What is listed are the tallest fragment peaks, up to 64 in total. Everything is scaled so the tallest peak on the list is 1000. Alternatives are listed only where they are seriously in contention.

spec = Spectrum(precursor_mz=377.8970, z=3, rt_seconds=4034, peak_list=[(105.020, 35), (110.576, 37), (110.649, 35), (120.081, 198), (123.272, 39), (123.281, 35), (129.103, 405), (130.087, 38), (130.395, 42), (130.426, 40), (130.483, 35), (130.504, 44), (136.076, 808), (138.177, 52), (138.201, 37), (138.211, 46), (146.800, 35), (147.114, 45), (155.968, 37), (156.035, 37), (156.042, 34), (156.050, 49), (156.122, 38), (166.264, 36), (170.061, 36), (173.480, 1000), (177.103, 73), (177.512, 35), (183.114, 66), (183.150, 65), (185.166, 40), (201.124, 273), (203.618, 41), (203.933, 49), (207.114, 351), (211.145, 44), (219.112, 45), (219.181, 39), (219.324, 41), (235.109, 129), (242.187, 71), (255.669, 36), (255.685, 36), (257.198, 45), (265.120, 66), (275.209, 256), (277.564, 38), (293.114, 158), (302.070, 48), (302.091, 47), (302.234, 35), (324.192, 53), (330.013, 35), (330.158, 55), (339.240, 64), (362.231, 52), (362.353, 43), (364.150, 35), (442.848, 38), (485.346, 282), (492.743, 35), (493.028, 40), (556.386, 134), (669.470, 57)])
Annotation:
- 136.076: imm. Y
- 129.103: y1-H2O
- 207.114: a2
- 485.346: y4
- 275.209: y2
- 556.386: y5
- 235.109: b2
- 339.240: int PLK
- 669.470: y6
- 257.198: y2-H2O
- 147.114: y1
- 130.087: y1-NH3
- 364.150: b3
Proposed peptides:
1) AYEVLAPLKK (confidence 99%)
Calculated monoisotopic mass: 1130.6699 Da; Precursor mass error: -0.7 ppm; Explained intensity: 42%; Bond coverage: 7 of 9; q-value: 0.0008; Protein's organism: Nitratidesulfovibrio vulgaris; Observed mass: 1130.669 Da; Stretches of unproven order: A1-Y2, P7-L8

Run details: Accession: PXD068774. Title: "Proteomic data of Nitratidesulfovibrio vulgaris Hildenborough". Origin (species): Nitratidesulfovibrio vulgaris str. Hildenborough. Conditions of this sample: strain: Hildenborough DSM 644; material: whole cell pellet; treatment: no sulfamethoxazole; dose: 0 µM; medium: hydrogen, acetate, sulfate; time: day 31, late stationary phase; extract: tryptic digest of crude extract. The digestion used trypsin. How were the spectra acquired? On Orbitrap Fusion, using HCD.